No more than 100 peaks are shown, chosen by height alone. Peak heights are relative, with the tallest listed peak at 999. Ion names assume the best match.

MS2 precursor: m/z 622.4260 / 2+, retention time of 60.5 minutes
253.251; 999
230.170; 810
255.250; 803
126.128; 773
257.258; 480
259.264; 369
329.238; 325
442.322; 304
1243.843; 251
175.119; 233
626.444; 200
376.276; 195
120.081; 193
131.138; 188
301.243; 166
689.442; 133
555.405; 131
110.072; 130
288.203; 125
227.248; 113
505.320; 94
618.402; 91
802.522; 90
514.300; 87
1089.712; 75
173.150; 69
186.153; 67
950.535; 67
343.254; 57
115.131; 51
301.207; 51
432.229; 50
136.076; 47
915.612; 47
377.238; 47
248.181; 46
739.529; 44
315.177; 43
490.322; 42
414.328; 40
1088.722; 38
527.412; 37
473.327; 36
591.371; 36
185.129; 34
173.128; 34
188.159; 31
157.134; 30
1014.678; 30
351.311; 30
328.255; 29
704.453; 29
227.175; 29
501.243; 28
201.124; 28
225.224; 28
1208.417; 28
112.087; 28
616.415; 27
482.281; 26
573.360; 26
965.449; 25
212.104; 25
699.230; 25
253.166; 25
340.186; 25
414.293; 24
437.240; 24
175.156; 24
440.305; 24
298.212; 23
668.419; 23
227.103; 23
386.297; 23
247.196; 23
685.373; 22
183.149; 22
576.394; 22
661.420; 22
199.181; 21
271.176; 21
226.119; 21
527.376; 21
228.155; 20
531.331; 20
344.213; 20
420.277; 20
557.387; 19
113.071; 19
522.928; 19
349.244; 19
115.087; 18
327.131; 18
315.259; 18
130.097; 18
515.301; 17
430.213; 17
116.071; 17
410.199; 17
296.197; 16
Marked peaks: 376.276 y1 +K[TMT6plex]; 505.320 y2 +E; 618.402 y3 +I; 689.442 y4 +A; 802.522 y5 +I; 915.612 y6 +L; 329.238 b1 +[TMT6plex]-V; 442.322 b2 +L; 555.405 b3 +I; 626.444 b4 +A; 739.529 b5 +I; 301.243 a1; 414.328 a2; 527.412 a3; 1243.843 precursor; 298.212 internal LIA; 230.170 intact tag; 126.128 reporter ion; 131.138 reporter ion
Call: [TMT6plex]-VLIAIEK[TMT6plex]
Conf.: secure, 98%
Molecular formula: C53[13C]8H108N10[15N]2O14
Calculated mass: 1242.8317 Da
Error: +4.6 ppm
Intensity explained: 41%
Bond coverage: 6 of 6
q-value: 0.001

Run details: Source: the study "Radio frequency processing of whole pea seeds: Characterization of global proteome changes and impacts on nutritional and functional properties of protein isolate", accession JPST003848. Organism(s): Lathyrus oleraceus subsp. oleraceus. Recorded for this sample: material: seed protein isolate. Cleavage enzyme: trypsin. Spectrometer: Q Exactive.